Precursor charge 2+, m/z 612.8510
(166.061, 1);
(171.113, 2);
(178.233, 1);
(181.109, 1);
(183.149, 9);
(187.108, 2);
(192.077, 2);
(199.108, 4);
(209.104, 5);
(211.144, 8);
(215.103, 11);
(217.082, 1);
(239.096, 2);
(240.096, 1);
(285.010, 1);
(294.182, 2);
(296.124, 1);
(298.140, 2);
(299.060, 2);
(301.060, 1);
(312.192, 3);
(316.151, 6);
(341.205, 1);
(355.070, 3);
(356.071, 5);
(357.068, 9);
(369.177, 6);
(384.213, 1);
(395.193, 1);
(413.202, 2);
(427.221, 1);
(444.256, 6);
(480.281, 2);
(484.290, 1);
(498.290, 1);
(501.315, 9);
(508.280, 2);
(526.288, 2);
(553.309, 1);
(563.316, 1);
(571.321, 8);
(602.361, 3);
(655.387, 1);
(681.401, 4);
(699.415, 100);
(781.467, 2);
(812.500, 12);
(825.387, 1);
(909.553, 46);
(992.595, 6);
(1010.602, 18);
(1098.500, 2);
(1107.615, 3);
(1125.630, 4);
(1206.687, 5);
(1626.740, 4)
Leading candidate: VDTPLPTPTRK, 0.99
Modifications: none
Elemental formula: C54H93N15O17
Calculated monoisotopic mass: 1223.6874 Da
Intensity explained: 78%
Cleavages seen: 7 of 10
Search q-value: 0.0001
Protein match: Neurofilament heavy polypeptide-like isoform X1 (LOC113505738, A0A7E5WU28)
Location: 685-695
Taxon: Trichoplusia ni
Peak labels:
| m/z | ion |
|---|---|
| 699.415 | y6 |
| 909.553 | y8 |
| 1010.602 | y9 |
| 812.500 | y7 |
| 215.103 | b2 |
| 183.149 | int(PL-CO) |
| 501.315 | y4 |
| 211.144 | int(PL) |
| 992.595 | y9-H2O |
| 316.151 | b3 |
| 681.401 | y6-H2O |
| 199.108 | int(TP) |
| 1125.630 | y10 |
| 602.361 | y5 |
| 1107.615 | y10-H2O |
| 312.192 | int(TPL) |
| 294.182 | int(TPL-H2O) |
| 508.280 | b5-H2O |
| 413.202 | b4 |
| 171.113 | int(TP-CO) |
| 526.288 | b5 |
| 187.108 | a2 |
| 298.140 | b3-H2O |
| 498.290 | a5 |
| 217.082 | int(DT) |
| 484.290 | y4-NH3 |
| 553.309 | int(PTPTR) |
| 341.205 | y6-H2O++ |
| 395.193 | b4-H2O |
| 427.221 | int(DTPL) |
| 563.316 | y10++ |

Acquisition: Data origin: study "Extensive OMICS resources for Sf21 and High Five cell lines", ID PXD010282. Organisms in this study: Spodoptera frugiperda and Trichoplusia ni. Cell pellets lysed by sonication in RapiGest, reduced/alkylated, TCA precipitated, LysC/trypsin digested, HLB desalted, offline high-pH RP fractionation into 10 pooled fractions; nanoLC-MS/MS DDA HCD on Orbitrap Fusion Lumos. The sample: strain: High Five; material: cells; extract: tryptic peptides, high pH reversed-phase prefractionated; method: MaxQuant Andromeda peak list, HCD FTMS. Proteins were digested with trypsin. Where isotope peaks gave a fragment's charge, it was converted to its singly charged m/z.